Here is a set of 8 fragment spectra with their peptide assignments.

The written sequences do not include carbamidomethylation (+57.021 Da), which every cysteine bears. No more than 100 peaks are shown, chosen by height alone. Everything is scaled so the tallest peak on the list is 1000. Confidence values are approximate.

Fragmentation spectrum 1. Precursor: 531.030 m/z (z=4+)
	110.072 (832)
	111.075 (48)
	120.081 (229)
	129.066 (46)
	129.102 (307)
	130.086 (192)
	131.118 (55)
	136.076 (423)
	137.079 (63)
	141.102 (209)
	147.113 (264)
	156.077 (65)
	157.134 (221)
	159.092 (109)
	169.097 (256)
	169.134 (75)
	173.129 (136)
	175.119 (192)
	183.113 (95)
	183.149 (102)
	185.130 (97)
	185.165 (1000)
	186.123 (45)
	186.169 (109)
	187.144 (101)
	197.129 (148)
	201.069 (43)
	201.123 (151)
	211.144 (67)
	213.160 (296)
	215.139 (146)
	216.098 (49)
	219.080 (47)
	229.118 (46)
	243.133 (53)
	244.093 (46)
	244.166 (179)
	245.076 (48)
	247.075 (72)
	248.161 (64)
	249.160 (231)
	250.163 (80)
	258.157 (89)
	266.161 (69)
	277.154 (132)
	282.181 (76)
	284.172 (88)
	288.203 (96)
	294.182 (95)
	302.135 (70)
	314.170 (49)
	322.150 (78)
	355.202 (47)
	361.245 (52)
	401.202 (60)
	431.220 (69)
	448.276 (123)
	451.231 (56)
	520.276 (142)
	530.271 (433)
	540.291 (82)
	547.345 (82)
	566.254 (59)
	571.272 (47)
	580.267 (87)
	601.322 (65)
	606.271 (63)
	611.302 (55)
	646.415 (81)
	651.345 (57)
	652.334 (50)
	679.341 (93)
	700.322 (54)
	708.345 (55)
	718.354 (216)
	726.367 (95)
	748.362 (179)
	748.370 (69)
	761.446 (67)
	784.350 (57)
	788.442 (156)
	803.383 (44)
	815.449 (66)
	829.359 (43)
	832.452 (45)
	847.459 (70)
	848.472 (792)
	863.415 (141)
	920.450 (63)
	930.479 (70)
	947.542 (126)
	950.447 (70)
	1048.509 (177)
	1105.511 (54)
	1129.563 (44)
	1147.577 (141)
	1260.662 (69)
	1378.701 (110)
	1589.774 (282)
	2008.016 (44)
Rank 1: LPAIEAEHLVGAGHWNAAHK (0.99)
Ion assignments:
* 110.07 = Imm-H
* 129.10 = y1-H2O
* 147.11 = y1
* 130.09 = y1-NH3
* 1048.51 = y10
* 1147.58 = y11
* 159.09 = Imm-W
* 183.15 = a2
* 726.37 = y6
* 284.17 = y2
* 540.29 = y5
* 282.18 = b3
* 1260.66 = y12
* 266.16 = y2-H2O
* 211.14 = b2
* 920.45 = y8
* 451.23 = internal AEHL
* 611.30 = internal PAIEAE
* 314.17 = internal AIE
* 111.08 = Imm-H M+1
* 2008.02 = y19

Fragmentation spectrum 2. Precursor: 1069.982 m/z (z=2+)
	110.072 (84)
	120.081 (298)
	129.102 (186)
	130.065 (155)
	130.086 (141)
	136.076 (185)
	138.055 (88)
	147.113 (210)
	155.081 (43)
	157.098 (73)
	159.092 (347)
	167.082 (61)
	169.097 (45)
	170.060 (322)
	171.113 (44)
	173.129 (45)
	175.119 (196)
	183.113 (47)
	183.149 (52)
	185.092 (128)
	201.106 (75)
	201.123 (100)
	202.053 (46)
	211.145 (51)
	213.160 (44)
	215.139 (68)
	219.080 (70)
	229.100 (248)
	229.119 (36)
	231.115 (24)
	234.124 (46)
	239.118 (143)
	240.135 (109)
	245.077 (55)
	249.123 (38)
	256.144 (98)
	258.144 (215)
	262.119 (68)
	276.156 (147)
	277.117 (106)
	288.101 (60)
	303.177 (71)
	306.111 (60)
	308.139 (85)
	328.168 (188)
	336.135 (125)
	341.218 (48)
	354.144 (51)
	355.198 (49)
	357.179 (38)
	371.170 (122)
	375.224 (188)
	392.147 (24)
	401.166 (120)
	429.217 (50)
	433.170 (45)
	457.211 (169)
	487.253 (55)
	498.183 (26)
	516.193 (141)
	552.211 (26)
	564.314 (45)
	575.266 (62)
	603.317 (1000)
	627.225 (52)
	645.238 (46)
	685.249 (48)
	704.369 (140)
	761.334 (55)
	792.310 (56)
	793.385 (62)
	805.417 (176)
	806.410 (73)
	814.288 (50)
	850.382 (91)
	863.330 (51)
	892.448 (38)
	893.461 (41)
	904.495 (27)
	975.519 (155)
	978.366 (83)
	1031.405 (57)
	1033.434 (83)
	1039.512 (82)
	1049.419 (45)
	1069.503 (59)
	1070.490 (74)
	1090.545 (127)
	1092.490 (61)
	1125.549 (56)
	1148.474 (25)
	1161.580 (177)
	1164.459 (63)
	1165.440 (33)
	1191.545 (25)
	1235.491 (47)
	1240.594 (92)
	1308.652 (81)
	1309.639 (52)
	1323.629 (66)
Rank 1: WPSTDDEFADAVTTPMVEK (0.99)
Ion assignments:
* 603.32 = y5
* 159.09 = Imm-W
* 120.08 = Imm-F
* 229.10 = internal PM
* 258.14 = y2-H2O
* 147.11 = y1
* 375.22 = y3
* 328.17 = internal PMV
* 129.10 = y1-H2O
* 1161.58 = y11
* 805.42 = y7
* 457.21 = internal PMVE
* 975.52 = y9
* 276.16 = y2
* 130.09 = y1-NH3
* 516.19 = internal PSTDD
* 704.37 = y6
* 185.09 = internal PS
* 1090.55 = y10
* 371.17 = b3
* 401.17 = internal PSTD
* 277.12 = internal EF
* 201.12 = internal VT
* 256.14 = a2
* 978.37 = b8
* 1308.65 = y12
* 201.11 = internal PM-CO
* 806.41 = y7 M+1
* 157.10 = internal PS-CO
* 1164.46 = b10
* 167.08 = internal PS-H2O
* 1031.41 = b9-H2O
* 245.08 = internal DE
* 1309.64 = y12 M+1
* 429.22 = internal TPMV
* 1235.49 = b11
* 183.11 = internal VT-H2O
* 645.24 = internal PSTDDE
* 1049.42 = b9
* 173.13 = internal VT-CO
* 171.11 = internal AV
* 249.12 = internal EF-CO
* 357.18 = internal ADAV
* 229.12 = internal VE
* 904.50 = y8
* 231.12 = internal MV
* 392.15 = internal DEF

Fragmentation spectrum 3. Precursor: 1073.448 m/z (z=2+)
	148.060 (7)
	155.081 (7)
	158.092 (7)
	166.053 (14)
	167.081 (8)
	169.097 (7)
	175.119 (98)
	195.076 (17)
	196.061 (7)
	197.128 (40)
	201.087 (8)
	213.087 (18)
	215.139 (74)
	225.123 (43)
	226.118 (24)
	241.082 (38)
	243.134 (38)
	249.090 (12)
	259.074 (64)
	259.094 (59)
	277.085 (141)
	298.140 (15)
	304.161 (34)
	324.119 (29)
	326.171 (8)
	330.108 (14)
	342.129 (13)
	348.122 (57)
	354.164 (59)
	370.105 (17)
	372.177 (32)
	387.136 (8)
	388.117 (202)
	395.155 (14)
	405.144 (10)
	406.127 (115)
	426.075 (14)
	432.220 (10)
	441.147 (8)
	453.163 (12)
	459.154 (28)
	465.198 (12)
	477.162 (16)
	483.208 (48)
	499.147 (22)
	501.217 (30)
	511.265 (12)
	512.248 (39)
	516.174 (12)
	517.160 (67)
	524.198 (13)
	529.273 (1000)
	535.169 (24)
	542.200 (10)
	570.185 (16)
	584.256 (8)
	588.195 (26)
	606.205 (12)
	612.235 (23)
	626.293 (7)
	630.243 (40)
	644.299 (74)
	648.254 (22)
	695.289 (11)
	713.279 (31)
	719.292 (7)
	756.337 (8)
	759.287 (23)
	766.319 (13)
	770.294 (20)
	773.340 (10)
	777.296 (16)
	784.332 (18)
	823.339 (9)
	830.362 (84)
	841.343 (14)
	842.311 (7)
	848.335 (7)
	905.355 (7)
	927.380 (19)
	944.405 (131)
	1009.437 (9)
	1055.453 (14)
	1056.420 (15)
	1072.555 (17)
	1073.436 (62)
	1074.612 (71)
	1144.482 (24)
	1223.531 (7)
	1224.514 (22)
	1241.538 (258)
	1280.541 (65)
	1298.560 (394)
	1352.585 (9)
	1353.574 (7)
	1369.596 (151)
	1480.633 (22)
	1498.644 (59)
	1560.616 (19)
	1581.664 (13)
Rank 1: EIEEM(+15.99)EAGPAENGEDPQER (0.99)
Ion assignments:
* 529.27 = y4
* 1298.56 = y12
* 1241.54 = y11
* 388.12 = internal EEM(+15.99)-H2O
* 1369.60 = y13
* 277.09 = internal EM(+15.99)
* 944.41 = y8
* 406.13 = internal EEM(+15.99)
* 175.12 = y1
* 830.36 = y7
* 644.30 = y5
* 215.14 = a2
* 1280.54 = y12-H2O
* 259.07 = internal EM(+15.99)-H2O
* 1073.44 = precursor^2
* 354.16 = b3-H2O
* 1498.64 = y14
* 259.09 = internal EE
* 348.12 = internal M(+15.99)EA
* 483.21 = b4-H2O
* 225.12 = b2-H2O
* 630.24 = b5-H2O
* 512.25 = y4-NH3
* 243.13 = b2
* 241.08 = internal EE-H2O
* 304.16 = y2
* 372.18 = b3
* 501.22 = b4
* 324.12 = internal EDP-H2O
* 1144.48 = y10
* 535.17 = internal EEM(+15.99)E
* 226.12 = internal PQ
* 759.29 = b6-H2O
* 1224.51 = y11-NH3
* 1480.63 = y14-H2O
* 648.25 = b5
* 927.38 = y8-NH3
* 784.33 = b7-CH4SO
* 213.09 = internal DP
* 777.30 = b6
* 477.16 = internal EM(+15.99)EA
* 1056.42 = y9-NH3
* 298.14 = internal PAE
* 330.11 = internal M(+15.99)EA-H2O
* 1581.66 = y15-CH4SO
* 342.13 = internal EDP
* 511.27 = y4-H2O
* 249.09 = internal EM(+15.99)-CO
* 405.14 = internal M(+15.99)EAG
* 432.22 = y3
* 773.34 = y6
* 823.34 = y15^2
* 1009.44 = b10-CH4SO
* 201.09 = internal EA
* 584.26 = b5-CH4SO
* 848.34 = b7
* 158.09 = y1-NH3
* 155.08 = internal GP
* 1223.53 = y11-H2O
* 905.36 = b8
* 169.10 = internal PA
* 626.29 = y5-H2O

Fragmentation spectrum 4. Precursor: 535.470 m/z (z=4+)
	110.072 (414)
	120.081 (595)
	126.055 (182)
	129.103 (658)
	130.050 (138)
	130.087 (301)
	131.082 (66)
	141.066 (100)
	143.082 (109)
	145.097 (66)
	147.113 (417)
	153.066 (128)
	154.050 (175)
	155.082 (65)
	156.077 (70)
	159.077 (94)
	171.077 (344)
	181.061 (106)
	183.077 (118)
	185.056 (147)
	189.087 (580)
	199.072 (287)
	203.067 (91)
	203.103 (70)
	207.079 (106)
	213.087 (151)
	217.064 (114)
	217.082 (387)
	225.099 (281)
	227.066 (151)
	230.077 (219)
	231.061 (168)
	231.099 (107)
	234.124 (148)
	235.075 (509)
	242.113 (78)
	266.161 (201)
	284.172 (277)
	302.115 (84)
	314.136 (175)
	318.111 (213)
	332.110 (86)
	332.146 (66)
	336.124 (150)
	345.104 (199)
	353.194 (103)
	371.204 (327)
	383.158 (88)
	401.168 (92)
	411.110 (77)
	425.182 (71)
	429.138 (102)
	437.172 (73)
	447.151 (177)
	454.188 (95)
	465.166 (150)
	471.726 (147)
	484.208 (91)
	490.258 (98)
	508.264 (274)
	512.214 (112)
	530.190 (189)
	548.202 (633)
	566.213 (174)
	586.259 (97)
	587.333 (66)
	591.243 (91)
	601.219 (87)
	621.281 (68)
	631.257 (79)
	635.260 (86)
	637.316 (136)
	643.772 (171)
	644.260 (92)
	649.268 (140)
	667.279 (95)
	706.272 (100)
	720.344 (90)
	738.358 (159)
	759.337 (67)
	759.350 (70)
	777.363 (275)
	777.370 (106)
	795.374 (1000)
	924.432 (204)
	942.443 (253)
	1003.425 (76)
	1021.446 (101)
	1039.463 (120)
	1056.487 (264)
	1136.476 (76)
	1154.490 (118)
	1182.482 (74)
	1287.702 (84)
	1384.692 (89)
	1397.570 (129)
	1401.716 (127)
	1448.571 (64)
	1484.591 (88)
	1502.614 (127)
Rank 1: M(+15.99)STETASEDDNFGTEHSHK (0.99)
Ion assignments:
* 795.37 = y7
* 129.10 = y1-H2O
* 548.20 = b5-H2O
* 120.08 = Imm-F
* 189.09 = internal ST
* 235.08 = b2
* 147.11 = y1
* 110.07 = Imm-H
* 217.08 = internal SE
* 171.08 = b2-CH4SO
* 371.20 = y3
* 130.09 = y1-NH3
* 199.07 = internal SE-H2O
* 225.10 = internal HS
* 284.17 = y2
* 777.36 = y7-H2O
* 508.26 = y4
* 1056.49 = y9
* 942.44 = y8
* 230.08 = internal DN
* 318.11 = b3-H2O
* 924.43 = y8-H2O
* 266.16 = y2-H2O
* 345.10 = internal DDN
* 447.15 = b4-H2O
* 314.14 = internal TET-H2O
* 566.21 = b5
* 643.77 = y11^2
* 231.06 = internal DD
* 738.36 = y6
* 213.09 = internal TE-H2O
* 336.12 = b3
* 465.17 = b4
* 471.73 = y8^2
* 1397.57 = y12-H2O
* 1039.46 = y9-NH3
* 1154.49 = y10-NH3
* 217.06 = b2-H2O
* 231.10 = internal TE
* 207.08 = a2
* 353.19 = y3-H2O
* 706.27 = b7-H2O
* 141.07 = internal AS-H2O
* 490.26 = y4-H2O
* 586.26 = y10^2
* 159.08 = internal AS
* 401.17 = b4-CH4SO
* 203.07 = internal DD-CO
* 720.34 = y6-H2O
* 635.26 = y11-NH3^2
* 332.11 = internal SED
* 437.17 = a4
* 425.18 = internal GTEH
* 203.10 = internal TE-CO
* 131.08 = internal AS-CO
* 332.15 = internal TET

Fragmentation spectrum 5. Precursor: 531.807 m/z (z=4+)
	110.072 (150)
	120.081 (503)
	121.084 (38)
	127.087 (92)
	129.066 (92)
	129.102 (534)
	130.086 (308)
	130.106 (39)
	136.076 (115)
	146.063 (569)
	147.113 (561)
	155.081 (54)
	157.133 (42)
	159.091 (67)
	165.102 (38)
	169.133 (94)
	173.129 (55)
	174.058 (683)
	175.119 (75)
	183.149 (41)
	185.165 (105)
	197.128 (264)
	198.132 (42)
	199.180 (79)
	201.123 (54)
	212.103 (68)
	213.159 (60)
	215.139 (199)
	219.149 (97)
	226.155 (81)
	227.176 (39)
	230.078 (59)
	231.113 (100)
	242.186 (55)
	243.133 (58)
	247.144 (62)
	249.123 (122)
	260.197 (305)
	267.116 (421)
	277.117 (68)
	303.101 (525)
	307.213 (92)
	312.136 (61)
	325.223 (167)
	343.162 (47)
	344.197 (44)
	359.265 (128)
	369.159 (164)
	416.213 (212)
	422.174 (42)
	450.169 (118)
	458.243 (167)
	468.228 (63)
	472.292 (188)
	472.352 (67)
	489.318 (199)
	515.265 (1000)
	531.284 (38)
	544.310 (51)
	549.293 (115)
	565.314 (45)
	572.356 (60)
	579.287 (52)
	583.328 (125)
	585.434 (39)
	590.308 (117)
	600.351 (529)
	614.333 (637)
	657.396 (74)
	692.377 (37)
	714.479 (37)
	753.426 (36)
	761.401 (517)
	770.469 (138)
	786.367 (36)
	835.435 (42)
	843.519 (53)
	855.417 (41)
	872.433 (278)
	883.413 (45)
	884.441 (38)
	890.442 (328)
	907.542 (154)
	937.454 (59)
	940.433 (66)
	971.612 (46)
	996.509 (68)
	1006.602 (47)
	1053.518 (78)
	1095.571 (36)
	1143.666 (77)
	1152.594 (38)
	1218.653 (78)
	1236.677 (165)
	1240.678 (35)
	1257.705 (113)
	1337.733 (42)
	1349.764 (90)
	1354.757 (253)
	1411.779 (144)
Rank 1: KPVFQLGPNGDKEEIIVLK (0.99)
Ion assignments:
* 147.11 = y1
* 129.10 = y1-H2O
* 600.35 = b5
* 120.08 = Imm-F
* 130.09 = y1-NH3
* 260.20 = y2
* 1354.76 = y12
* 472.29 = b4
* 325.22 = b3
* 1411.78 = y13
* 359.27 = y3
* 583.33 = b5-NH3
* 1257.71 = y11
* 307.21 = b3-H2O
* 226.16 = b2
* 1143.67 = y10
* 472.35 = y4
* 572.36 = a5
* 242.19 = y2-H2O
* 843.52 = y7
* 971.61 = y8
* 344.20 = internal PVF
* 1337.73 = y12-NH3
* 130.11 = y1-H2O M+1
* 585.43 = y5
* 121.08 = Imm-F M+1
* 714.48 = y6
* 753.43 = b7-NH3
* 1240.68 = y11-NH3

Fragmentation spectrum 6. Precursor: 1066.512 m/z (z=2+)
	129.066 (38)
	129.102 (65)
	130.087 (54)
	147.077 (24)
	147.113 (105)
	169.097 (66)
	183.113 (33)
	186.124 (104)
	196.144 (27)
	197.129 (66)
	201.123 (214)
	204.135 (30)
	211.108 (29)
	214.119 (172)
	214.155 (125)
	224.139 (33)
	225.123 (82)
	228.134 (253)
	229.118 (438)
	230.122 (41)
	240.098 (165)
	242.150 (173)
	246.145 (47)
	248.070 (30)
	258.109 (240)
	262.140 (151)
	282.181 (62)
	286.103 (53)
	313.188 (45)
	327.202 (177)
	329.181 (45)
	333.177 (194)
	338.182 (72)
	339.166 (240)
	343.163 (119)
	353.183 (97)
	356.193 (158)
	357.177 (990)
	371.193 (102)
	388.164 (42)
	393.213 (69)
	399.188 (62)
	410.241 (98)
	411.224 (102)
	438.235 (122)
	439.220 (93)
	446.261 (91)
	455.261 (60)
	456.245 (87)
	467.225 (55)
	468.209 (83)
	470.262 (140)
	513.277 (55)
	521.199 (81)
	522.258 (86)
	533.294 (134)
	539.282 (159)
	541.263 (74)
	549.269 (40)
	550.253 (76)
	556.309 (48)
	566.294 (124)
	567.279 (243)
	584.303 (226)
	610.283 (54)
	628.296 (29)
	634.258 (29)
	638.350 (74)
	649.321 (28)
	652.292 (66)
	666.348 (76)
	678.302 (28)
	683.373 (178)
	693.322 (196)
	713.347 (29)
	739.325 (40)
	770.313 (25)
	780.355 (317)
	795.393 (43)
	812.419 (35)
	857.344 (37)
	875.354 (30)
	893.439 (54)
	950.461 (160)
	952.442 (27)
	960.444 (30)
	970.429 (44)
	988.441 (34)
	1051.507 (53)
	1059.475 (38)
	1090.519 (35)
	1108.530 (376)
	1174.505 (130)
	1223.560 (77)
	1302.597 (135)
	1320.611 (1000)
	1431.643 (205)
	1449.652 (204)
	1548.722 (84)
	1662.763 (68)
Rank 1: VEQLNVEPDGTGLSCSLADK (0.99)
Ion assignments:
* 1320.61 = y13
* 357.18 = b3
* 229.12 = b2
* 1108.53 = y11
* 780.36 = y7
* 228.13 = internal LN
* 567.28 = b5-NH3
* 258.11 = internal EQ
* 339.17 = b3-H2O
* 584.30 = b5
* 201.12 = a2
* 1431.64 = y14-H2O
* 1449.65 = y14
* 693.32 = y6
* 333.18 = y3
* 683.37 = b6
* 327.20 = internal LNV
* 242.15 = internal QL
* 214.12 = internal NV
* 240.10 = internal EQ-H2O
* 950.46 = y9
* 356.19 = internal QLN
* 262.14 = y2
* 470.26 = b4
* 1302.60 = y13-H2O
* 533.29 = y5
* 214.16 = internal QL-CO
* 566.29 = b5-H2O
* 343.16 = internal NVE
* 147.11 = y1
* 186.12 = internal NV-CO
* 371.19 = internal EQL
* 353.18 = internal EQL-H2O
* 446.26 = y4
* 456.25 = internal LNVE
* 1548.72 = y15
* 1223.56 = y12
* 666.35 = b6-NH3
* 541.26 = internal PDGTGL
* 1662.76 = y16
* 652.29 = y13-NH3^2
* 129.10 = y1-H2O
* 455.26 = internal QLNV
* 130.09 = y1-NH3
* 893.44 = y8
* 1051.51 = y10
* 556.31 = a5
* 329.18 = a3
* 795.39 = b7-NH3
* 230.12 = b2 M+1
* 812.42 = b7
* 1090.52 = y11-H2O
* 248.07 = internal SC
* 211.11 = b2-H2O

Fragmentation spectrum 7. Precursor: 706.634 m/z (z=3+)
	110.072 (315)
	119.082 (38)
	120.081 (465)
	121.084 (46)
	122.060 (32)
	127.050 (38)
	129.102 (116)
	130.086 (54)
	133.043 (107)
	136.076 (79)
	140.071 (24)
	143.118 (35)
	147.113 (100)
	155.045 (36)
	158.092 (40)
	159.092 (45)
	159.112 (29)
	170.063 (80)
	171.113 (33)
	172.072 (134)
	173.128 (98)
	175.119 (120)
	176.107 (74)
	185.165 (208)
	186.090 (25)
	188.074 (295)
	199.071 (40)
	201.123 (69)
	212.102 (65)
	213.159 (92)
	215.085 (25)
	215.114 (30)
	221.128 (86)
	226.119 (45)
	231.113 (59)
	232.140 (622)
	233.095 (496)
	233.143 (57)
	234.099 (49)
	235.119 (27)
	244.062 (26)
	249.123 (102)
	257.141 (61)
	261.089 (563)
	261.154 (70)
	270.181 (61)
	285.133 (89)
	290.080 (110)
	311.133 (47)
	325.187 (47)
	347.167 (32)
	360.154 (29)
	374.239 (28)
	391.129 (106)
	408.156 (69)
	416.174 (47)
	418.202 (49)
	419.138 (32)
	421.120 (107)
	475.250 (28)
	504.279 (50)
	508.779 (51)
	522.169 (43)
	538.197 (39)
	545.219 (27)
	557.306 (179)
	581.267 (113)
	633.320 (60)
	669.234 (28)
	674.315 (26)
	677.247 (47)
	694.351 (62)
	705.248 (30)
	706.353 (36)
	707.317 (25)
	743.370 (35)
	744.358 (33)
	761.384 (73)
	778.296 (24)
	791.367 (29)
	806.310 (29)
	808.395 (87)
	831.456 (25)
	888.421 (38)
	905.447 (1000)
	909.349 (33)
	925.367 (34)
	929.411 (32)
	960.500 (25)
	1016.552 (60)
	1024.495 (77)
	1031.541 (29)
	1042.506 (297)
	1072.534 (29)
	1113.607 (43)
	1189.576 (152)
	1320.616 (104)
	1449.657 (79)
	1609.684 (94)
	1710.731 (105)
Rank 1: MEFTCEMFHPNIYADGR (0.99)
Ion assignments:
* 905.45 = y8
* 232.14 = y2
* 261.09 = b2
* 233.10 = a2
* 120.08 = Imm-F
* 110.07 = Imm-H
* 1042.51 = y9
* 1189.58 = y10
* 175.12 = y1
* 581.27 = y5
* 290.08 = internal CE
* 133.04 = Imm-C(cam)
* 421.12 = internal CEM
* 391.13 = internal TCE
* 1710.73 = y14
* 1320.62 = y11
* 249.12 = internal FT
* 1609.68 = y13
* 285.13 = internal FH
* 808.40 = y7
* 221.13 = internal FT-CO
* 1449.66 = y12
* 136.08 = Imm-Y
* 1024.50 = y9-H2O
* 408.16 = b3
* 212.10 = internal PN
* 694.35 = y6
* 257.14 = internal FH-CO
* 231.11 = internal FT-H2O
* 233.14 = y2 M+1
* 234.10 = a2 M+1
* 418.20 = y4
* 325.19 = internal PNI
* 416.17 = internal MFH
* 121.08 = Imm-F M+1
* 522.17 = internal TCEM
* 158.09 = y1-NH3
* 538.20 = internal EFTC
* 888.42 = y8-NH3
* 929.41 = y15^2
* 347.17 = y3
* 215.11 = y2-NH3
* 791.37 = y7-NH3
* 669.23 = b5
* 235.12 = internal HP
* 545.22 = internal EMFH
* 674.32 = internal PNIYAD

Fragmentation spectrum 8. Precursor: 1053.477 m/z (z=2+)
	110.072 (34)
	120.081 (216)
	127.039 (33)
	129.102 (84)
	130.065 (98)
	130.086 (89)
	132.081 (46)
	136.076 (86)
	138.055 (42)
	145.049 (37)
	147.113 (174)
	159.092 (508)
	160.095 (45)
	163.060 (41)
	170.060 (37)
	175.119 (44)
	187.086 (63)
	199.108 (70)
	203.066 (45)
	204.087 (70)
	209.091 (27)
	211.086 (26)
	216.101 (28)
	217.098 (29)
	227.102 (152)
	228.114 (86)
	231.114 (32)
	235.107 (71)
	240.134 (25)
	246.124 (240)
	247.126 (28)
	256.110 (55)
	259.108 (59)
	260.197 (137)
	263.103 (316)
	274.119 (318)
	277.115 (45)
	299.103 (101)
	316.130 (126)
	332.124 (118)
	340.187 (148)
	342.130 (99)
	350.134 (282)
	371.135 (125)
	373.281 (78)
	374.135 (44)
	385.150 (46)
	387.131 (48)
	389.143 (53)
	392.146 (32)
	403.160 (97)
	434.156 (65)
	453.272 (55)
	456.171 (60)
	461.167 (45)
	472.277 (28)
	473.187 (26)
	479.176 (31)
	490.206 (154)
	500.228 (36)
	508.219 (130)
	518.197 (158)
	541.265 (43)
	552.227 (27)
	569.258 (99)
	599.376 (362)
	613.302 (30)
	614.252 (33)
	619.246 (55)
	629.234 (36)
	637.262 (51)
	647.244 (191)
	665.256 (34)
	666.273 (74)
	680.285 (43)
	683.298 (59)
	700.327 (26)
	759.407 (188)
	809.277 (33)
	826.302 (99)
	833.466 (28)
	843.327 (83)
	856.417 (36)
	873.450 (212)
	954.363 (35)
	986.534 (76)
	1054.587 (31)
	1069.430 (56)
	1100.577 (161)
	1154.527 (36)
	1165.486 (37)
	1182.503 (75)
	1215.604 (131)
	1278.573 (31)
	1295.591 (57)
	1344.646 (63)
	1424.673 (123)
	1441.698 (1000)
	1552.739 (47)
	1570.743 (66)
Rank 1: FDSWEPEDNLNCPELIK (0.99)
Ion assignments:
* 1441.70 = y12
* 159.09 = Imm-W
* 599.38 = y5
* 274.12 = internal SW
* 263.10 = b2
* 350.13 = b3
* 246.12 = internal SW-CO
* 120.08 = Imm-F
* 873.45 = y7
* 647.24 = b5-H2O
* 759.41 = y6
* 147.11 = y1
* 1100.58 = y9
* 227.10 = internal EP
* 340.19 = internal PEL
* 260.20 = y2
* 1215.60 = y10
* 316.13 = internal WE
* 371.14 = internal DSW-H2O
* 1424.67 = y12-NH3
* 332.12 = b3-H2O
* 342.13 = internal PED
* 569.26 = internal PEDNL
* 403.16 = internal SWE
* 130.09 = y1-NH3
* 129.10 = y1-H2O
* 373.28 = y3
* 986.53 = y8
* 235.11 = a2
* 199.11 = internal EP-CO
* 1570.74 = y13
* 1344.65 = y11
* 456.17 = internal PEDN
* 683.30 = internal PEDNLN
* 256.11 = internal SW-H2O
* 453.27 = internal PELI
* 389.14 = internal DSW
* 637.26 = a5
* 387.13 = internal CPE
* 1552.74 = y13-H2O
* 385.15 = internal SWE-H2O
* 203.07 = internal DS
* 160.10 = Imm-W M+1
* 856.42 = y7-NH3
* 665.26 = b5
* 247.13 = internal SW-CO M+1
* 209.09 = internal EP-H2O

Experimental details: The study covers Spodoptera frugiperda and Trichoplusia ni. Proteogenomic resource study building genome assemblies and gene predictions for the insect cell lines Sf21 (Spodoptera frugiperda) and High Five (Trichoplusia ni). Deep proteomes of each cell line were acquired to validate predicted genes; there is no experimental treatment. Protease for the digest: trypsin. The software merged each recognised isotope cluster into one peak at charge 1.